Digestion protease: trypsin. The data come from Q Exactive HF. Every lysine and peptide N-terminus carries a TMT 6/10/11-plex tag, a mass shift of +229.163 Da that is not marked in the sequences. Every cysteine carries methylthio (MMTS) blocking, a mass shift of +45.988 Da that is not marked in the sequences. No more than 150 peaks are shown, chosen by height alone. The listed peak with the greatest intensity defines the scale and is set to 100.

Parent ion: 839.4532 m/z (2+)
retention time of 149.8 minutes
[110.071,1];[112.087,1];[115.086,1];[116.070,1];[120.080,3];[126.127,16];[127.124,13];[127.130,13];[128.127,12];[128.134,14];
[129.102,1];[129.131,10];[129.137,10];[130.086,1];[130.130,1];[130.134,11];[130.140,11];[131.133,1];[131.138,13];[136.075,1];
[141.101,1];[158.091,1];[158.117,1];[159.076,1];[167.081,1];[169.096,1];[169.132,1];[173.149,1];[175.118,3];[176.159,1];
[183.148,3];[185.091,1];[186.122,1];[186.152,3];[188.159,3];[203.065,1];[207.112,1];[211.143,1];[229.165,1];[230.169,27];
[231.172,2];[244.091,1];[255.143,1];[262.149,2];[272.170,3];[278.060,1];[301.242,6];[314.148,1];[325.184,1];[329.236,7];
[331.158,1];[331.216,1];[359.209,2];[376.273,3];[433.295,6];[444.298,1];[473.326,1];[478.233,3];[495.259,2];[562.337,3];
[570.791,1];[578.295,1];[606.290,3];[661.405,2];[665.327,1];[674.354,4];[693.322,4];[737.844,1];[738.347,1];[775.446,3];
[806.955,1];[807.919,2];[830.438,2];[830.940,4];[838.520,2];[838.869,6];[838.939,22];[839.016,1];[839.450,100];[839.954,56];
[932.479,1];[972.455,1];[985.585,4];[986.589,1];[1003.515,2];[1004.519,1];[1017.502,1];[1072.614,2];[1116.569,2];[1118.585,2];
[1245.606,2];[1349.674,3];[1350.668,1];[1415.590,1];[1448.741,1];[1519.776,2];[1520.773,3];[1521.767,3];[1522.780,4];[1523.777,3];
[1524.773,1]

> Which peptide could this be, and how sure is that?
VCQSPINVEGK (confidence 99%)

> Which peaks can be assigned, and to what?
precursor^2 839.450
precursor^2 isotope 839.954
whole tag 230.169
reporter 126.127
reporter 128.134
reporter 127.130
reporter 131.138
reporter 127.124
reporter 128.127
reporter 130.140
reporter 130.134
reporter 129.131
reporter 129.137
b1 329.236
y2 433.295
a1 301.242
y7 985.585
precursor-NH3^2 830.940
b4 693.322
b2 478.233
b3 606.290
y3 562.337
y10 1349.674
y5 775.446
y1 376.273
y8 1072.614
b9 1245.606
y4 661.405
whole tag isotope 231.172
b8 1116.569
y7 isotope 986.589
a3 578.295
y10 isotope 1350.668
b7 1017.502
internal PIN 325.184
a4 665.327
reporter 130.130
reporter 131.133

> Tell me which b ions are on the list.
b1, b2, b3, b4, b7, b8 and b9.

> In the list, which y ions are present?
y1, y2, y3, y4, y5, y7, y8 and y10.

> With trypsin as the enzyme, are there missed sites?
Missed cleavages: none.

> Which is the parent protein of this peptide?
Type 1 phosphatidylinositol 4,5-bisphosphate 4-phosphatase (Pip4p1, Q3TWL2, Mus musculus), residues 93 to 103; the same sequence is also encoded elsewhere (other genes: 1).